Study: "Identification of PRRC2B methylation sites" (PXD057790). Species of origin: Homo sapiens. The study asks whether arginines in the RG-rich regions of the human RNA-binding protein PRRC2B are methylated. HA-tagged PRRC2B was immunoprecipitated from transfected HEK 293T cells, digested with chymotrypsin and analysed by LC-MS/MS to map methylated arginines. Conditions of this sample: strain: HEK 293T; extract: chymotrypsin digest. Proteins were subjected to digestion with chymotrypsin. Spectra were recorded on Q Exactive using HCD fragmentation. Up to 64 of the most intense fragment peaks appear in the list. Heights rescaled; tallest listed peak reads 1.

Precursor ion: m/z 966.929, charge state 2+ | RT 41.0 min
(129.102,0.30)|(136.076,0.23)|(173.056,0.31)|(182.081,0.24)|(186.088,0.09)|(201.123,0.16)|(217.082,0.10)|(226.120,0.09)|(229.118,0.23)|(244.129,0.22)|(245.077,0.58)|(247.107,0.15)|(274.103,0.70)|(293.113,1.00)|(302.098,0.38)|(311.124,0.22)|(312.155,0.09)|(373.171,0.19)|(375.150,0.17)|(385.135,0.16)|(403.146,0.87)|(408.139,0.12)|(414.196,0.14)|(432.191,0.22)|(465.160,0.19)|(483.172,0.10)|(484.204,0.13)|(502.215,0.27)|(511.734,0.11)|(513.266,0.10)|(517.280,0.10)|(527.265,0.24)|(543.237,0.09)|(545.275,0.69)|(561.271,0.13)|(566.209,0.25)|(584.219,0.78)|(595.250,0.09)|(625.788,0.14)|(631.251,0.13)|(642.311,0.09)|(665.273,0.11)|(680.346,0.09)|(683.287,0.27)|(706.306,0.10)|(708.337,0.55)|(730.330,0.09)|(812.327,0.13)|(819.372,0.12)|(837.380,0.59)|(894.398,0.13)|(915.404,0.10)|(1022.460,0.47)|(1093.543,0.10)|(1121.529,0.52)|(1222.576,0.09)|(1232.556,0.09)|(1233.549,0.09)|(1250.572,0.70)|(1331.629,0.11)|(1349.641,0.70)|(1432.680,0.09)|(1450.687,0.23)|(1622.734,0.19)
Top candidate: GMDKIYEGQVEVTGDEY
How sure: 0.99
Mods: none | Bonds covered: 12 of 16 | Organism: Homo sapiens | Observed mass: 1931.843 Da | Residues whose order the peaks leave open: G1-K4, G14-D15
Identified fragments:
136.076  imm. Y
173.056  int GD
182.081  y1
186.088  int GQ
201.123  int VT
217.082  int DE-CO
229.118  int VE
244.129  int DK
245.077  int DE
274.103  int TGD
293.113  y2-H2O
302.098  int GDE
311.124  y2
373.171  int VTGD
403.146  int TGDE
408.139  y3-H2O
414.196  int EGQV
432.191  b4
465.160  y4-H2O
483.172  y4
511.734  b9^2+
517.280  a5
527.265  b5-H2O
545.275  b5
561.271  b10^2+
566.209  y5-H2O
584.219  y5
625.788  b11^2+
665.273  y6-H2O
680.346  a6
683.287  y6
708.337  b6
812.327  y7
819.372  b7-H2O
837.380  b7
894.398  b8
1022.460  b9
1121.529  b10
1222.576  a11
1232.556  b11-H2O
1233.549  b11-NH3
1250.572  b11
1331.629  b12-H2O
1349.641  b12
1432.680  b13-H2O
1450.687  b13
1622.734  b15